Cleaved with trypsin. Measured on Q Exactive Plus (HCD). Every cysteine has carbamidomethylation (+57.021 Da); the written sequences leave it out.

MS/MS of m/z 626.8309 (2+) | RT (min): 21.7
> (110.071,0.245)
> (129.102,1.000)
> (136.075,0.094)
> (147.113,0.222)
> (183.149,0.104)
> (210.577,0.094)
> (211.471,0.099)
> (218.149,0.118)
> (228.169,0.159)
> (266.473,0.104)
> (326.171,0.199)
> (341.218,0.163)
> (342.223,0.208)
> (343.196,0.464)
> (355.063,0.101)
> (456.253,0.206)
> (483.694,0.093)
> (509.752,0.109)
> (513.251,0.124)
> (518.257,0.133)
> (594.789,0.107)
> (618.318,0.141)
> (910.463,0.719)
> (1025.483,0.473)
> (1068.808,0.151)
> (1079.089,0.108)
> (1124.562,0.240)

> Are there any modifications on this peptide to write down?
No modification to report.

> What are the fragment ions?
147.113 y1 +K
218.149 y2 +A
456.253 y4 +TH
910.463 y8
1025.483 y9 +D
513.251 y9(2+)
1124.562 y10 +V
228.169 b2 +KV
343.196 b3 +D
518.257 b9(2+)
129.102 y1-H2O
326.171 b3-NH3
618.318 precursor-NH3(2+)
110.071 H immonium

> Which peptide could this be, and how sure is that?
KVDPLEDTHAK (prob. 0.99)

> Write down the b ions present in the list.
b2, b3 and b9.

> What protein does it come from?
Nuclear pore complex protein Nup214 phenylalanine-glycine (FG) domain-containing protein (AXG93_3242s1530, A0A176WH17), residues 138 to 148 (not unique: other genes encoding it, 1).

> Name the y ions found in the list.
y1, y2, y4, y8, y9 and y10.

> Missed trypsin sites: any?
After K1; 1 in total.